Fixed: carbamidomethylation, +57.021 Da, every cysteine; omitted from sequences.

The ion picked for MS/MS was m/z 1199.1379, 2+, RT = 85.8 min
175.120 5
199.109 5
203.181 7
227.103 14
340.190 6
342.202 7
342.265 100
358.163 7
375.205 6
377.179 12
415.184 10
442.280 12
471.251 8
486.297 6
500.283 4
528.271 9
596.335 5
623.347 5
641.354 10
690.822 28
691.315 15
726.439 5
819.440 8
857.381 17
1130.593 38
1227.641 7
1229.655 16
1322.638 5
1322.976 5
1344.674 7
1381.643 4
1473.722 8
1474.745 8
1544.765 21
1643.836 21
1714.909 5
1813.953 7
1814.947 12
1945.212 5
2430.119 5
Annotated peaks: 175.12 y1 | 442.28 y4 | 819.44 y7 | 1130.59 y10 | 1229.66 y11 | 1344.67 y12 | 1473.72 y13 | 1544.77 y14 | 1643.84 y15 | 1813.95 y17 | 342.20 b3 | 471.25 b4 | 641.35 b6 | 623.35 b6-H2O | 358.16 internal LDE | 415.18 internal DELG | 1814.95 y17 isotope
Peptide call: LLDELGIVAEDVPVDEFTPLGR, highly likely
Mods: none
Monoisotopic mass: 2396.2475 Da
Error: +5.7 ppm
Intensity explained: 42%
Neutral mass: 2396.261 Da
Order not shown by the fragments: L1-D3, P13-D15, E16-T18, P19-G21

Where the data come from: Sample conditions: organism: Arabidopsis thaliana; strain: Columbia; material: submerged culture medium; genotype: wild type; medium: B5 liquid medium with 1% sucrose; extract: Lys-C/trypsin digest. For digestion, trypsin was used. Acquired on Q Exactive with HCD.